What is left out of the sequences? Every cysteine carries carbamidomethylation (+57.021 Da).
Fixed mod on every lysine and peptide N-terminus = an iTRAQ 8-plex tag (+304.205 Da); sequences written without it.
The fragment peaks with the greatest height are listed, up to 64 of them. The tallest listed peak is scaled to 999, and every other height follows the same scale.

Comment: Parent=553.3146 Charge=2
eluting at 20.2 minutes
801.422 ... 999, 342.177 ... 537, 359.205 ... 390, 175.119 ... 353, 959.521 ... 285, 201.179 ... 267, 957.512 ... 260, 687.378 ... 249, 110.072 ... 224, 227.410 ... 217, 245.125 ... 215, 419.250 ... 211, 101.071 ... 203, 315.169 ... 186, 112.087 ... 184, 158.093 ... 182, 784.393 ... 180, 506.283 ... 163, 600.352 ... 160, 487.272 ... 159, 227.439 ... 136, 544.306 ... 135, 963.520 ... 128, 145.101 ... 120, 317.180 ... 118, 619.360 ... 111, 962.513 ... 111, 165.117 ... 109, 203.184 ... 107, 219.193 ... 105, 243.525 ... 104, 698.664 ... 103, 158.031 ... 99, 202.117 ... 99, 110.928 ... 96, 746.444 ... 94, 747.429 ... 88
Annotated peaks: 101.071 -> imm Q, 112.087 -> imm R-NH3, 158.093 -> y1-NH3, 175.119 -> y1, 245.125 -> y2-NH3, 342.177 -> y3-NH3, 359.205 -> y3, 419.250 -> b1, 487.272 -> y4, 506.283 -> b2, 544.306 -> parent-H2O²⁺, 600.352 -> y5, 619.360 -> b3, 687.378 -> y6, 747.429 -> b4
Assignment: NSLQPSR (98%)
PTMs: only the fixed ones
Precursor error: -4.3 ppm
Bonds covered: 5 of 6
Neutral mass: 1104.615 Da
Residues the ladder does not order: P5-S6

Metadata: The sample was prepared from Capra hircus. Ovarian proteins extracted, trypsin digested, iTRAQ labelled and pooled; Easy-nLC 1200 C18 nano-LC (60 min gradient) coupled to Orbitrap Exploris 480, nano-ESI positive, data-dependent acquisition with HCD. Recorded for this sample: strain: Anhui white goat; material: ovary; itraq mix: prepubertal and pubertal ovaries. Cleaved with trypsin.